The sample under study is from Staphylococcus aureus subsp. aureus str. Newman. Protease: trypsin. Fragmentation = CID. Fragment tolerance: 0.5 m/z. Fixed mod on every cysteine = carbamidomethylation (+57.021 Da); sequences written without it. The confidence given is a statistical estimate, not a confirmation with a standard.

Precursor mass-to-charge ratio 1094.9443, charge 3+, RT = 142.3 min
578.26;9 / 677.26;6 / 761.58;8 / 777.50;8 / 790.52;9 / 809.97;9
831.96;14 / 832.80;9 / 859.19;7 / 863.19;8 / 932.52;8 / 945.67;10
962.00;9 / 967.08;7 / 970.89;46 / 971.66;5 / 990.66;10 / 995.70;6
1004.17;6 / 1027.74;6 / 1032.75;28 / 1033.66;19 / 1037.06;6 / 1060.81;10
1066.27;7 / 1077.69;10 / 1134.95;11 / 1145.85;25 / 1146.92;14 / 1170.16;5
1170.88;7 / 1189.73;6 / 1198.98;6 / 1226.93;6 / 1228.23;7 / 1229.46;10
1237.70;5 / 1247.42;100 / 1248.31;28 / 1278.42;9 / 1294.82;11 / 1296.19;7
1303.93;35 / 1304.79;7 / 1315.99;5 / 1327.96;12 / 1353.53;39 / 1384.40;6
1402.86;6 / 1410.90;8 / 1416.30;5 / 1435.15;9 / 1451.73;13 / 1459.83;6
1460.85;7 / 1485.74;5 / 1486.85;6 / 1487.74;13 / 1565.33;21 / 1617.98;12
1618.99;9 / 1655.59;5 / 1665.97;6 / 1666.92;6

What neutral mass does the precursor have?
3281.811 Da, found by subtracting 1.00728 from the m/z and multiplying the difference by 3.

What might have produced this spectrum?
AIETYVLPQHSVIDVGTGSGILSIASHLIGVK[Label:13C(6)15N(2)] (prob. 99%)

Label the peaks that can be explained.
578.26 [b5] | 761.58 [y7] | 790.52 [b7] | 809.97 [y17^2] | 831.96 [y25^3] | 859.19 [y18^2] | 945.67 [y9] | 990.66 [y29^3] | 1004.17 [b20-H2O^2] | 1032.75 [y10] | 1033.66 [y10 iso1] | 1060.81 [b21-H2O^2] | 1066.27 [y22^2] | 1134.95 [y23^2] | 1145.85 [y11] | 1146.92 [y11 iso1] | 1189.73 [y24-H2O^2] | 1198.98 [y24^2] | 1247.42 [y25^2] | 1294.82 [y26-H2O^2] | 1303.93 [y26^2] | 1315.99 [y13] | 1353.53 [y27^2] | 1402.86 [y14] | 1435.15 [y28^2] | 1451.73 [b13] | 1459.83 [y15] | 1486.85 [b29^2] | 1565.33 [b31^2] | 1617.98 [y17] | 1618.99 [y17 iso1] | 1665.97 [b15] | 1666.92 [b15 iso1]

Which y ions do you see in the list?
y7, y9, y10, y11, y13, y14, y15, y17, y18, y22, y23, y24, y25, y26, y27, y28 and y29.

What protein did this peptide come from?
Ribosomal protein L11 methyltransferase (prmA, A6QHC1), residues 166 to 197.